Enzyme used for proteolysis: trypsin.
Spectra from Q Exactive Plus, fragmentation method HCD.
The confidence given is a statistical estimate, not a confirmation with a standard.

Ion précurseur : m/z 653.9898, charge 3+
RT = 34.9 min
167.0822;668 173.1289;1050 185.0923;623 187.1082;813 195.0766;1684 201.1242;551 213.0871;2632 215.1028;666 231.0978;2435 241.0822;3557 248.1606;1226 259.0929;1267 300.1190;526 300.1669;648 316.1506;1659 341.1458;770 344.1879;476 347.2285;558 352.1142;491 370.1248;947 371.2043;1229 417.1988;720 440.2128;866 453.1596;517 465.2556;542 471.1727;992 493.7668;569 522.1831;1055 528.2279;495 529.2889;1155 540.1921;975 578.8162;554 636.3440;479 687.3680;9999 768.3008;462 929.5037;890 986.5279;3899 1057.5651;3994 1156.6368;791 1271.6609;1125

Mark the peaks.
248.1606: y(2); 347.2285: y(3); 687.3680: y(6); 344.1879: y(6)++; 929.5037: y(7); 465.2556: y(7)++; 986.5279: y(8); 493.7668: y(8)++; 1057.5651: y(9); 529.2889: y(9)++; 1156.6368: y(10); 578.8162: y(10)++; 1271.6609: y(11); 259.0929: b(2); 241.0822: b(2)-H2O; 370.1248: b(3)-H2O; 471.1727: b(4)-H2O; 231.0978: a(2); 173.1289: SI-CO internal; 187.1082: DV-CO internal; 201.1242: SI internal; 215.1028: DV internal; 300.1669: GK(+114.04) internal; 316.1506: SID internal; 341.1458: PNE internal; 371.2043: AGK(+114.04) internal; 417.1988: TSID internal; 440.2128: PNEV internal

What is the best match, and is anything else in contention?
1. EEETSIDVAGK(+114.04)PNEVTK (near certain)

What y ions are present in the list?
y2, y3, y6, y7, y8, y9, y10 and y11.

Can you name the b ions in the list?
b2.

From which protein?
Monocarboxylate transporter 1 (SLC16A1, P53985), residues 463 to 479.